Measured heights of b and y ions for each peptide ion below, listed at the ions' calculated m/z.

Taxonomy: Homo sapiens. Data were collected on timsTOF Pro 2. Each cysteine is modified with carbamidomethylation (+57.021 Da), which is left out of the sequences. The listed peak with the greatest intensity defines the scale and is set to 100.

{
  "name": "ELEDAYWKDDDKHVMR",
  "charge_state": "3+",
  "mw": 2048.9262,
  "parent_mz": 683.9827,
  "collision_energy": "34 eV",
  "mz_array": [243.134,335.694,372.177,393.208,405.228,450.721,487.203,508.235,542.287,558.241,572.282,665.322,670.382,721.304,746.854,782.372,785.409,839.886,872.894,900.436,904.407,907.383,960.949,1015.463,1143.557,1150.505,1265.532,1329.637],
  "intensity_array": [36,49,83,74,11,68,17,69,42,25,71,82,37,51,100,39,13,39,28,28,73,30,66,37,37,31,5,30],
  "ann": ["b2","y5^2+","b3","y6^2+","y3","y7^2+","b4","y8^2+","y4","b5","y9^2+","y10^2+","y5","b6","y11^2+","y12^2+","y6","y13^2+","b14^2+","y7","y14^2+","b7","y15^2+","y8","y9","b9","b10","y10"]
}

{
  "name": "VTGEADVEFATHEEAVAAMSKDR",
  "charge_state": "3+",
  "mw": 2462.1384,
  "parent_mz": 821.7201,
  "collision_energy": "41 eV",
  "mz_array": [201.123,354.179,387.187,439.232,458.225,505.273,573.251,636.313,672.320,672.322,693.812,707.350,722.846,758.334,758.365,778.388,793.852,801.362,831.899,877.456,896.420,945.954,948.493,1003.468,1038.986,1077.536,1087.507,1103.508,1132.018,1182.542,1206.578,1343.637,1444.685,1586.697],
  "intensity_array": [87,50,12,58,65,41,40,46,41,46,74,39,73,43,55,36,28,38,84,38,96,47,41,50,92,30,15,59,100,5,13,19,5,12],
  "ann": ["b2","y6^2+","b4","y8^2+","b5","y4","b6","y5","b7","y12^2+","b13^2+","y6","y13^2+","b14^2+","y14^2+","y7","b15^2+","b8","y15^2+","y8","y16^2+","y17^2+","y9","y18^2+","y19^2+","y10","b21^2+","y20^2+","y21^2+","y22^2+","y11","y12","y13","b15"]
}

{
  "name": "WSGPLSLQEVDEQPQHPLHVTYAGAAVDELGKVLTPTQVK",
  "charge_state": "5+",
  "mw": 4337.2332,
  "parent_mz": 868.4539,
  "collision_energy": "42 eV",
  "mz_array": [274.119,507.321,541.277,572.340,592.374,628.309,656.895,673.388,714.409,741.393,786.472,834.980,863.491,869.452,885.540,899.009,916.434,980.541,998.494,1013.635,1031.065,1070.657,1183.741,1212.589,1254.197,1312.783,1341.632,1406.688,1427.810,1578.257],
  "intensity_array": [62,76,50,84,96,55,48,29,47,8,47,78,50,41,34,82,17,100,50,65,77,62,31,11,54,40,9,52,54,42],
  "ann": ["b2","y9^2+","b5","y5","y11^2+","b6","y12^2+","y6","y13^2+","b7","y7","y16^2+","y17^2+","b8","y8","y18^2+","b16^2+","y19^2+","b9","y9","y20^2+","y10","y11","b11","y24^2+","y12","b12","b26^2+","y13","b29^2+"]
}

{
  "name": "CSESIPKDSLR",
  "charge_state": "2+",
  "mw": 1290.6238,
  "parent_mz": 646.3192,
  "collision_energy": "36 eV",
  "mz_array": [248.070,375.235,377.113,464.145,490.262,618.357,715.410,828.494,915.526,917.403,1044.568,1131.600],
  "intensity_array": [76,69,66,46,45,59,100,68,27,61,79,16],
  "ann": ["b2","y3","b3","b4","y4","y5","y6","y7","y8","b8","y9","y10"]
}

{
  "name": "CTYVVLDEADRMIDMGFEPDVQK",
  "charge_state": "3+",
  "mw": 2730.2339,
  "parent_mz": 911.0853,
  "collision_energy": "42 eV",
  "mz_array": [262.086,425.149,524.217,586.320,623.286,715.362,736.370,783.376,783.868,841.382,876.408,906.902,919.452,940.930,1008.947,1050.492,1051.476,1054.985,1104.519,1154.053,1165.519,1235.585],
  "intensity_array": [41,87,65,100,86,54,56,86,72,33,65,31,53,71,62,42,54,68,29,63,18,59],
  "ann": ["b2","b3","b4","y5","b5","y6","b6","y13^2+","b13^2+","b14^2+","y15^2+","b15^2+","y8","y16^2+","b17^2+","y9","b9","y18^2+","y19^2+","y20^2+","y10","y21^2+"]
}

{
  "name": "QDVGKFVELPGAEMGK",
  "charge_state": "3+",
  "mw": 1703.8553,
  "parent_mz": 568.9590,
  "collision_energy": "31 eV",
  "mz_array": [535.254,592.276,675.346,681.858,689.329,802.413,903.457,931.455],
  "intensity_array": [84,100,72,86,86,58,55,73],
  "ann": ["y5","y6","b6","y13^2+","y7","y8","b8","y9"]
}

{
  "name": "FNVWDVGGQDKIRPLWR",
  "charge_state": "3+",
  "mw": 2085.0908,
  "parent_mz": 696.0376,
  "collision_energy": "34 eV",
  "mz_array": [262.119,361.187,484.811,542.325,547.266,634.865,662.293,663.375,712.910,761.362,770.423,863.457,863.463,912.997,968.615,970.018],
  "intensity_array": [31,50,89,56,40,86,51,59,53,36,100,53,86,39,35,46],
  "ann": ["b2","b3","y7^2+","y8^2+","b4","y10^2+","b5","y11^2+","y12^2+","b6","y13^2+","b15^2+","y14^2+","y15^2+","y7","y16^2+"]
}

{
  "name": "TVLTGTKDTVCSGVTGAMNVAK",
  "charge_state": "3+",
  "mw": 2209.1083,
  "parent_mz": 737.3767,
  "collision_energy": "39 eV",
  "mz_array": [218.150,472.277,562.302,573.324,588.800,597.784,633.339,660.827,690.360,760.885,789.396,791.408,816.446,819.403,869.927,890.476,917.494,947.498,1005.503,1016.562,1034.530,1194.561,1320.646,1394.677,1577.784],
  "intensity_array": [77,43,63,40,57,65,68,76,58,44,29,100,61,46,43,7,18,53,18,44,42,47,30,23,7],
  "ann": ["y2","b5","y5","b6","b11^2+","y12^2+","y6","b13^2+","y7","b15^2+","b16^2+","y8","b8","y16^2+","y17^2+","y9","b9","y10","y20^2+","b10","y11","y12","b13","y14","b16"]
}

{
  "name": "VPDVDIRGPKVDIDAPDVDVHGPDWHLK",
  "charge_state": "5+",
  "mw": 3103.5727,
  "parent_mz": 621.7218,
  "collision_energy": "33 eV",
  "mz_array": [312.155,526.251,539.306,583.335,646.354,757.873,793.392,850.905,852.436,852.457,989.495,1088.564],
  "intensity_array": [46,56,43,27,74,87,100,47,41,70,78,61],
  "ann": ["b3","b5","b10^2+","y4","b12^2+","y13^2+","y14^2+","y15^2+","y7","b8","y8","y9"]
}

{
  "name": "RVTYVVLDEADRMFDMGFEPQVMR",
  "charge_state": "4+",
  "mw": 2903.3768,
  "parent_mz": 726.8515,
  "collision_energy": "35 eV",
  "mz_array": [306.159,315.673,405.228,416.258,482.239,520.288,533.286,547.760,619.356,630.339,631.325,709.375,718.425,759.382,774.896,831.509,848.430,905.943,906.450,915.410,946.536,963.472,971.464,979.932,999.974,1037.445,1073.508,1075.578,1093.987,1094.512,1138.030,1261.642],
  "intensity_array": [23,53,22,23,34,9,34,30,23,100,39,36,28,23,25,28,37,75,82,31,32,10,63,51,30,29,30,29,14,11,29,29],
  "ann": ["y2","y5^2+","y3","b7^2+","y8^2+","b4","y4","y9^2+","b5","y5","b11^2+","b12^2+","b6","y6","b13^2+","b7","b14^2+","b15^2+","y7","y15^2+","b8","y8","b16^2+","y16^2+","b17^2+","y17^2+","b18^2+","b9","y18^2+","y9","b19^2+","b11"]
}

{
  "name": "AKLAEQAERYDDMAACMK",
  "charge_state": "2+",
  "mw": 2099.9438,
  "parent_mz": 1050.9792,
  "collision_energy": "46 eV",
  "mz_array": [438.184,509.221,641.362,826.326,1390.660,1588.655],
  "intensity_array": [100,84,31,96,88,43],
  "ann": ["y3","y4","b6","y7","b12","y13"]
}

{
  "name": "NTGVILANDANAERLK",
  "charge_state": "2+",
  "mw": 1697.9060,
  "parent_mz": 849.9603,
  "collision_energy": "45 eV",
  "mz_array": [273.119,372.188,416.298,485.272,545.341,598.356,616.378,669.393,730.421,801.458,898.463,916.485,1030.528,1083.543,1101.565,1154.580,1214.649,1327.733,1426.801,1439.724,1483.823],
  "intensity_array": [28,36,49,98,47,61,100,41,68,43,39,65,43,48,71,74,40,23,37,7,50],
  "ann": ["b3","b4","y3","b5","y4","b6","y5","b7","y6","y7","b9","y8","y9","b11","y10","b12","y11","y12","y13","b14","y14"]
}